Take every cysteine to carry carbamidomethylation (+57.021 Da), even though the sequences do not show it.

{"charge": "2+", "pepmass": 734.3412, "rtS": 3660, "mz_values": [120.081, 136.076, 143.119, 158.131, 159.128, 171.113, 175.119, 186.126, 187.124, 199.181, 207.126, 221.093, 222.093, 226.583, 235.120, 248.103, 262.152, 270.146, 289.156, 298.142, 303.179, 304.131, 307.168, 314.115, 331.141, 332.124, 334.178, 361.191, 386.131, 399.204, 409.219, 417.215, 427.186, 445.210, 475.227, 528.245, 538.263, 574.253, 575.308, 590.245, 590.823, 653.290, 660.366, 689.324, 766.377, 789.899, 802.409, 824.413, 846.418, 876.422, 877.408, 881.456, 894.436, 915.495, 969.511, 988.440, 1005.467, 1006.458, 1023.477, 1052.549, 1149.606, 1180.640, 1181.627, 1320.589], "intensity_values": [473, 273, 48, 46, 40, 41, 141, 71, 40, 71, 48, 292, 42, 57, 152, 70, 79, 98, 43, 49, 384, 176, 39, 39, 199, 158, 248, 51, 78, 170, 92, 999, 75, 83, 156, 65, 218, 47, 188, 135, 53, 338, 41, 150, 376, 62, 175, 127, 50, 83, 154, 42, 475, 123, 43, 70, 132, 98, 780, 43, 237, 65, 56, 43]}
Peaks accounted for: 175.119 y1 | 262.152 y2 | 409.219 y3 | 538.263 y4 | 653.290 y5 | 766.377 y6 | 894.436 y7 | 1023.477 y8 | 332.124 b3 | 445.210 b4 | 574.253 b5 | 876.422 y7-H2O | 877.408 y7-NH3 | 1005.467 y8-H2O | 1006.458 y8-NH3 | 314.115 b3-H2O | 304.131 a3 | 417.215 a4 | 298.142 int. D[Dehydrated]SL | 427.186 int. D[Dehydrated]SLE | 120.081 imm. F
Top candidate: FD[Dehydrated]SLEQLDEFSR (favoured); or FDS[Dehydrated]LEQLDEFSR (outside chance)
Protein: Cytochrome b559 subunit alpha (psbE, P56779) | Location: 70-81 | Species: Arabidopsis thaliana | Observed mass: 1466.668 Da

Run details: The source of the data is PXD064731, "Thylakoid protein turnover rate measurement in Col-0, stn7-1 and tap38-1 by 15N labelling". The sample under study is from Arabidopsis thaliana. Conditions of this sample: strain: Col-0; genotype: wild type; treatment: 15N metabolic labelling. Cleavage enzyme: trypsin. Which instrument and fragmentation? Orbitrap Exploris 240 and HCD.